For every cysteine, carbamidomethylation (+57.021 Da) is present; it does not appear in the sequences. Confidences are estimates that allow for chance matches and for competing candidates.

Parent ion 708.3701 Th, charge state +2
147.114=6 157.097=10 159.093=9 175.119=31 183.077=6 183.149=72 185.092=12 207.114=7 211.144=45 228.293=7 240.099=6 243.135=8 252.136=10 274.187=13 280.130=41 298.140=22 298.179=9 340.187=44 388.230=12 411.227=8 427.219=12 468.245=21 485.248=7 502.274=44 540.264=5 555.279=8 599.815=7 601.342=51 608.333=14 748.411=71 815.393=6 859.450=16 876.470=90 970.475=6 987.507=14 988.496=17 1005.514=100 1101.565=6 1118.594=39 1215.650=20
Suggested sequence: (+42.01)-ASPLEQFVNNVR, probability 99%
Formula: C62H98N18O20; Mass error: +3.6 ppm; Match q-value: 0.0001; Protein: COP9 signalosome complex subunit 3 (101742891, A0A8R2AN87); Protein positions: 2-13; Protein's organism: Bombyx mori; Precursor neutral mass: 1414.726 Da; Order not fixed by the main ion series: A1-S2
Peak assignments: y8 1005.514, y7 876.470, internal PL-CO 183.149, y6 748.411, y5 601.342, internal PL 211.144, internal PLE 340.187, y4 502.274, b3-H2O 280.130, y9 1118.594, y1 175.119, b3 298.140, internal PLEQ 468.245, y10 1215.650, y7-NH3 859.450, y10++ 608.333, y8-H2O 987.507, y2 274.187, internal SPLE 427.219, y3 388.230, internal SP 185.092, internal SP-CO 157.097, internal SPL 298.179, b4 411.227, internal LE 243.135, y4-NH3 485.248, y10-NH3++ 599.815, y9-NH3 1101.565, b2-H2O 183.077, b7 815.393, b5 540.264

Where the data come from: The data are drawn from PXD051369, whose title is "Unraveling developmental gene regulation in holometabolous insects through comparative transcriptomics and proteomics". Material from Bombyx mori was analysed. Conditions of this sample: material: whole animal; time: egg, freshly laid (white); stage: egg. Proteins were subjected to digestion with trypsin. Spectra were recorded on Orbitrap Exploris 480 using HCD fragmentation.